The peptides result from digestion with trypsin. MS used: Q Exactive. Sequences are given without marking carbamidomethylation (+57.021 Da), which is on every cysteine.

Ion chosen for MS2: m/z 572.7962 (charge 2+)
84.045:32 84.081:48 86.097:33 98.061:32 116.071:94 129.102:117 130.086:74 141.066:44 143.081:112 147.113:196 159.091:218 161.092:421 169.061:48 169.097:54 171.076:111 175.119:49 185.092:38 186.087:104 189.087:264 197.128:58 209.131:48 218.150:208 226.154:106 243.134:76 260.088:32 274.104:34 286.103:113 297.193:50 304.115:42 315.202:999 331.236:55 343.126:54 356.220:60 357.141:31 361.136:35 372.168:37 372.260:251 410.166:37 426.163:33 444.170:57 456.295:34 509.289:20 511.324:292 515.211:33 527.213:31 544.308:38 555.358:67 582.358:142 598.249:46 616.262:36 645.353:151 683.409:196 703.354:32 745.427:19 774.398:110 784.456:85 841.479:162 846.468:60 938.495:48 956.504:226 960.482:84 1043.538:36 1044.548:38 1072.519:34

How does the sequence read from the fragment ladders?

Precursor at m/z 572.7962 and 2+, hence neutral mass 1143.578 Da.

y series read C-terminus first; origin at water plus a proton (19.018):
y1 147.113: +128.095 = K
y2 218.150: +71.037 = A
y3 315.202: +97.052 = P
y5 511.324: +196.122 = a gap, perhaps P + V
y6 582.358: +71.034 = A
y7 683.409: +101.051 = T
y8 784.456: +101.047 = T
y9 841.479: +57.023 = G
y10 956.504: +115.025 = D
y11 1043.538: +87.034 = S
MH+ minus the last y ion: 101.05 = T

b ladder, read from the N-terminal end, beginning with a proton (1.007):
b2 189.087: +188.080 = a gap, perhaps G + M, or S + T
b3 304.115: +115.028 = D
b4 361.136: +57.021 = G

What the steps support is TSDGTTA[196.122]PAK; they leave the rest open.

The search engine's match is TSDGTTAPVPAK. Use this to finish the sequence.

196.122 Da is PV, whose residues add up to 196.121.
Calculated mass 1143.577 Da; observed 1143.578 Da.

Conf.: high
Assigned peaks:
84.081 → immonium K-NH3
129.102 → y1-H2O
130.086 → y1-NH3
147.113 → y1
161.092 → a2
169.097 → int. AP
171.076 → b2-H2O
189.087 → b2
197.128 → int. PV
218.150 → y2
260.088 → int. SDG
274.104 → int. DGT
286.103 → b3-H2O
297.193 → y3-H2O
304.115 → b3
315.202 → y3
343.126 → b4-H2O
361.136 → b4
444.170 → b5-H2O
511.324 → y5
582.358 → y6
616.262 → b7-H2O
683.409 → y7
784.456 → y8
841.479 → y9
938.495 → y10-H2O
956.504 → y10
1043.538 → y11
1044.548 → y11 13C
Likely interfering peptide: ANWETGDPKK (2+, m/z 573.28): b2 186.087, b3 372.168, y3 372.260, y5 544.308, y6 645.353, y7 774.398, y8 960.482